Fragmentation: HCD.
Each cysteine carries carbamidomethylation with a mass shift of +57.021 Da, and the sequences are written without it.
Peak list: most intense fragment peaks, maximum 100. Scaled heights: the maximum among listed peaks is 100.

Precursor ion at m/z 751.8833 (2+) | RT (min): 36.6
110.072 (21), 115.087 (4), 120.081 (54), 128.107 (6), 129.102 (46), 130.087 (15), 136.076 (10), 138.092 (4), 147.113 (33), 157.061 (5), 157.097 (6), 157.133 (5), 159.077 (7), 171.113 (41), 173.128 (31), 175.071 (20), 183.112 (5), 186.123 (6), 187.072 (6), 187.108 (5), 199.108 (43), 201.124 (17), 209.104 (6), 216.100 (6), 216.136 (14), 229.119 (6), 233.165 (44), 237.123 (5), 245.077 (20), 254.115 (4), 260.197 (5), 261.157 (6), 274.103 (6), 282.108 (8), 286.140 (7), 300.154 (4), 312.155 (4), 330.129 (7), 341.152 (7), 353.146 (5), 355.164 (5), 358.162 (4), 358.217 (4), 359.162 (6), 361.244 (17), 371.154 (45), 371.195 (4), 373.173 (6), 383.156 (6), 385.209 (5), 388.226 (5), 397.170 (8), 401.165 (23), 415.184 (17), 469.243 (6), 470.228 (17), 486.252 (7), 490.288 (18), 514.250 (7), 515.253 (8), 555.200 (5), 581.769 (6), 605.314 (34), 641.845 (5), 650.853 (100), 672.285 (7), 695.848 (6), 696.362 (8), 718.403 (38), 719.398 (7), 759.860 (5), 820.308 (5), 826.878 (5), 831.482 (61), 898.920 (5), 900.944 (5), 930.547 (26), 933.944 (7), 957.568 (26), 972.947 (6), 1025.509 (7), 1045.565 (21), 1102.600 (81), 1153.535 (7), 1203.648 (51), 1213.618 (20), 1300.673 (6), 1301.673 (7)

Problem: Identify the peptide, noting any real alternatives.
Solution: DSPTGDVLLDETLK
Confidence: almost certain

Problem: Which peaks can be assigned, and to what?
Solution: 129.102 -> y1-18; 130.087 -> y1-17; 147.113 -> y1; 159.077 -> int TG; 171.113 -> int PT-28; 175.071 -> a2; 199.108 -> int PT; 201.124 -> int LD-28; 229.119 -> int LD; 245.077 -> int DE; 260.197 -> y2; 274.103 -> int TGD; 282.108 -> b3-18; 286.140 -> int SPT; 358.162 -> int LDE; 361.244 -> y3; 371.154 -> int PTGD; 373.173 -> a4; 383.156 -> b4-18; 385.209 -> int GDVL; 401.165 -> b4; 490.288 -> y4; 555.200 -> b6-18; 605.314 -> y5; 641.845 -> y12-18^2; 650.853 -> y12^2; 672.285 -> b7; 718.403 -> y6; 831.482 -> y7; 930.547 -> y8; 1102.600 -> y10; 1203.648 -> y11

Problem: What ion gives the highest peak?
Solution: The ion at m/z 650.853 is y12^2, corresponding to the last 12 residues (PTGDVLLDETLK), charge 2+.

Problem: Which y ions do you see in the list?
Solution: y1, y2, y3, y4, y5, y6, y7, y8, y10, y11 and y12.